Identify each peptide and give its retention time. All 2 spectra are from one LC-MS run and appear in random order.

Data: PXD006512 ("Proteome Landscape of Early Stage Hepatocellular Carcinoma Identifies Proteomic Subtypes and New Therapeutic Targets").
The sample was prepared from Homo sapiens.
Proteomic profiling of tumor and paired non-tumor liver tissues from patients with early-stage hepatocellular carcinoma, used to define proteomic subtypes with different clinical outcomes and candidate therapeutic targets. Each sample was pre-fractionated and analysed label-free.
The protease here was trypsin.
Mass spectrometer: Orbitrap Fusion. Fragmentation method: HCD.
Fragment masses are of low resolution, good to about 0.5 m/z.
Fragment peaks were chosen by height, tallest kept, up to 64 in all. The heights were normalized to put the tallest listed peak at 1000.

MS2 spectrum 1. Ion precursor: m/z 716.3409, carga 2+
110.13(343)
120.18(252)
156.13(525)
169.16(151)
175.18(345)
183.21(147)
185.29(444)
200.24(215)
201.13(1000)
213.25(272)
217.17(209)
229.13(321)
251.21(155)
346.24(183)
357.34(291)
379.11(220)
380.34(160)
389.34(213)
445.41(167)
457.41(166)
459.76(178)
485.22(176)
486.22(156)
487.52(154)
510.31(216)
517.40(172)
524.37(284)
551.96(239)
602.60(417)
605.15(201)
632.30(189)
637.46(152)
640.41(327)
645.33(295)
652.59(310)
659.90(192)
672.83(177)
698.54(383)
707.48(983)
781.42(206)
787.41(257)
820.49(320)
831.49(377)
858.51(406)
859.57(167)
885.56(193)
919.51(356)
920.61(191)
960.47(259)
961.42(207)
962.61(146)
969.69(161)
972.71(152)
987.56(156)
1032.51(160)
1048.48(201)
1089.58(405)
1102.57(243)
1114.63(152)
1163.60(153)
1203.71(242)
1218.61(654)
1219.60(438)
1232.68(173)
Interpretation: DITDEAFKDQIH (prob. 0.99)
Fragment ions:
110.13 immonium H
120.18 immonium F
156.13 y1
201.13 a2
229.13 b2
251.21 y2-H2O
551.96 y9(2+)
602.60 y10(2+)
640.41 y5
645.33 b6
707.48 p-H2O(2+)
787.41 y6
858.51 y7
859.57 y7 iso1
987.56 y8
1102.57 y9
1163.60 b10
1203.71 y10
RT: 39.6 min

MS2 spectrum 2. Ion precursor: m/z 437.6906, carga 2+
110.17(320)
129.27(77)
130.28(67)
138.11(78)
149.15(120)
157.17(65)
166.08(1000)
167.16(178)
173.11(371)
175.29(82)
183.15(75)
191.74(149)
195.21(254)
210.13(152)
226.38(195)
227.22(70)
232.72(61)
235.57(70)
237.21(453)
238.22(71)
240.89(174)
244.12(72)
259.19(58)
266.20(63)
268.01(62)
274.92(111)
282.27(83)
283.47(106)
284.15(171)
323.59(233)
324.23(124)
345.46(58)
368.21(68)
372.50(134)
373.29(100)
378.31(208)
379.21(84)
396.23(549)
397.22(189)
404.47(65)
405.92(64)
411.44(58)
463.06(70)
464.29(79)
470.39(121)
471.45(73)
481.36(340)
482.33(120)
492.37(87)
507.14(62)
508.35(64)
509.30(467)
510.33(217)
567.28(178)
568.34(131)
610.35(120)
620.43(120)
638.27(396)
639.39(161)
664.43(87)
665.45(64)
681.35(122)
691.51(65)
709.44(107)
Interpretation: HGSNIEAM(+15.99) (prob. 0.99)
Fragment ions:
166.08 y1
195.21 b2
237.21 y2
282.27 b3
368.21 a4
396.23 b4
397.22 b4 iso1
509.30 b5
610.35 a6
620.43 b6-H2O
638.27 b6
639.39 b6 iso1
681.35 a7
691.51 b7-H2O
709.44 b7
RT: 7.6 min